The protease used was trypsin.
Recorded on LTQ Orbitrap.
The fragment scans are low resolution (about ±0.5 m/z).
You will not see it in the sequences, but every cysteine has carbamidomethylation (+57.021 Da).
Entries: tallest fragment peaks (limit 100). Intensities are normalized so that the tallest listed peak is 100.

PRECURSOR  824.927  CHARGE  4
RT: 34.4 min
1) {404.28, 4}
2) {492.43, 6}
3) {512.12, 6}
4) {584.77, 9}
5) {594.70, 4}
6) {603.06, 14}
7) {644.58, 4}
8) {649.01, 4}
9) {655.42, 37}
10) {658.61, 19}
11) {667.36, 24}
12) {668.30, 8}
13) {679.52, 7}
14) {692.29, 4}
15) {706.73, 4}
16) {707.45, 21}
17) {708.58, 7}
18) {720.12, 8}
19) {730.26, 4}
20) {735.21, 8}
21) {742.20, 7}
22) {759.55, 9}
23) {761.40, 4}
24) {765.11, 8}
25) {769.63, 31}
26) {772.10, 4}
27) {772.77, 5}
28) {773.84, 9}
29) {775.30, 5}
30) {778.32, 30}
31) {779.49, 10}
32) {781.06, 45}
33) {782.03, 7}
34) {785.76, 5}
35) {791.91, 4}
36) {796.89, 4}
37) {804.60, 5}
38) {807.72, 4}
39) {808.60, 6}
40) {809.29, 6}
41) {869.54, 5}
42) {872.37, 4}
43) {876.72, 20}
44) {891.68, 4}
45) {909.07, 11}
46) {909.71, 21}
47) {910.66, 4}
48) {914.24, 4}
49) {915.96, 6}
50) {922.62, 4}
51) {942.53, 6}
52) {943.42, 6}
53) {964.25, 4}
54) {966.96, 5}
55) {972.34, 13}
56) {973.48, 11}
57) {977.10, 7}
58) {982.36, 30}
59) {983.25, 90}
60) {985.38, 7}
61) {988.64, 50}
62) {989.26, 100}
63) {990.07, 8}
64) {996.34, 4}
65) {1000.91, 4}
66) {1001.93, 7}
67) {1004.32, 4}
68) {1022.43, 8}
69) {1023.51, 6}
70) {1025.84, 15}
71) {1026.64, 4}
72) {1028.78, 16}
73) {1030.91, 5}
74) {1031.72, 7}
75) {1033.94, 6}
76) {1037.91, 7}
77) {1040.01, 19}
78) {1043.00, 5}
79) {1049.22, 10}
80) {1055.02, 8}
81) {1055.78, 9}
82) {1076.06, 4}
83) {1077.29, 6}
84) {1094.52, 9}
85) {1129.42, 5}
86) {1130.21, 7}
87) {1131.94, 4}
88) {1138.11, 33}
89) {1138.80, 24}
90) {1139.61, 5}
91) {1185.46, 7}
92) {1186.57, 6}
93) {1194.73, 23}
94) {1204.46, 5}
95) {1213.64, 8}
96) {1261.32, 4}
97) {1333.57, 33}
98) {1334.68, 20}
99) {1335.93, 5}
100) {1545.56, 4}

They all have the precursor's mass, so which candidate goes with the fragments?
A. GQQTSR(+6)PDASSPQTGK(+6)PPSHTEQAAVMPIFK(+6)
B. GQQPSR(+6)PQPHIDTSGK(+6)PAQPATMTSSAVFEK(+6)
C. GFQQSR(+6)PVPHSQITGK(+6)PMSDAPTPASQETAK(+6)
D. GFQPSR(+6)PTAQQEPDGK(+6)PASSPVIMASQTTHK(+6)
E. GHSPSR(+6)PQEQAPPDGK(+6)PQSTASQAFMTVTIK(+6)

D. How many b and y ions match? 11 for A, 12 for B, 12 for C, 30 for D and 11 for E.

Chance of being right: 99%
Fragment assignments: 989.26 [y28(3+)]; 781.06 [y15(2+)]; 655.42 [y19(3+)]; 1138.11 [b22(2+)]; 1333.57 [b12]; 982.36 [y19(2+)]; 778.32 [y7]; 667.36 [b12(2+)]; 1194.73 [b23(2+)]; 707.45 [y6]; 1334.68 [b12 isotope]; 876.72 [y17(2+)]; 1040.01 [b20(2+)]; 603.06 [b11(2+) or y5-NH3]; 779.49 [y7 isotope]; 773.84 [b14(2+)]; 584.77 [y17(3+)]; 1022.43 [y9]; 708.58 [y6 isotope]; 1023.51 [y9 isotope]; 1204.46 [b11]; 1261.32 [y24(2+)]; 1545.56 [b14]